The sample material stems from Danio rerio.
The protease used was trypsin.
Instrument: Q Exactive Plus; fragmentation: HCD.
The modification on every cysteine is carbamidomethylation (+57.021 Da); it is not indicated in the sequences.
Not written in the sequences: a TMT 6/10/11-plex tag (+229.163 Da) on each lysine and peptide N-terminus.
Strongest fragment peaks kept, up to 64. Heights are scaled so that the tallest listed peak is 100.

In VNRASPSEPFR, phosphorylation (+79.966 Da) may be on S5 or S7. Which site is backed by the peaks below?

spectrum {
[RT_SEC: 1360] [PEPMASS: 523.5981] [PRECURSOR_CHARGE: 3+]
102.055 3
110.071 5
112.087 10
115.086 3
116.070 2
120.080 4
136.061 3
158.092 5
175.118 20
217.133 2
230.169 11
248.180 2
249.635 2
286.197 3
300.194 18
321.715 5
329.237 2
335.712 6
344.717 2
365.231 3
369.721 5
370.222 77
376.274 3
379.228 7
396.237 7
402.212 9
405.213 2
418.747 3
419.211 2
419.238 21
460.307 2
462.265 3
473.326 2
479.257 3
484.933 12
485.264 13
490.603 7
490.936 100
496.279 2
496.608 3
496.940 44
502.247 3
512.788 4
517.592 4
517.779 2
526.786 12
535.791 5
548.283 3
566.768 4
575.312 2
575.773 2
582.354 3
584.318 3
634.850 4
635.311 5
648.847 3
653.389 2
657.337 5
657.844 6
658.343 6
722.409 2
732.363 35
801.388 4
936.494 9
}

The site turns out to be S5: VNRAS(+79.97)PSEPFR. b5(2+) at 419.211, y5 at 635.311 and y6 at 732.363 will fit S5 but will not fit S7.

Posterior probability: 99%
Marked peaks: [(102.06, "Imm-E"), (112.09, "Imm-R-NH3"), (120.08, "Imm-F"), (158.09, "y1-NH3"), (175.12, "y1"), (230.17, "tag ion"), (300.19, "b3(2+)"), (329.24, "b1"), (335.71, "b4(2+)"), (370.22, "b5-H3PO4(2+)"), (402.21, "y3-NH3"), (418.75, "b6-H3PO4(2+)"), (419.21, "b5(2+)"), (419.24, "y3"), (462.27, "b7-H3PO4(2+)"), (490.94, "precursor-H3PO4(3+)"), (502.25, "b7-H2O(2+)"), (517.59, "precursor-H2O(3+)"), (526.79, "b8-H3PO4(2+)"), (548.28, "y4"), (566.77, "b8-H2O(2+)"), (575.31, "b9-H3PO4(2+)"), (575.77, "b8(2+)"), (582.35, "b3-NH3"), (635.31, "y5"), (648.85, "b10-H3PO4(2+)"), (653.39, "b4-NH3"), (732.36, "y6"), (801.39, "y7-H3PO4")]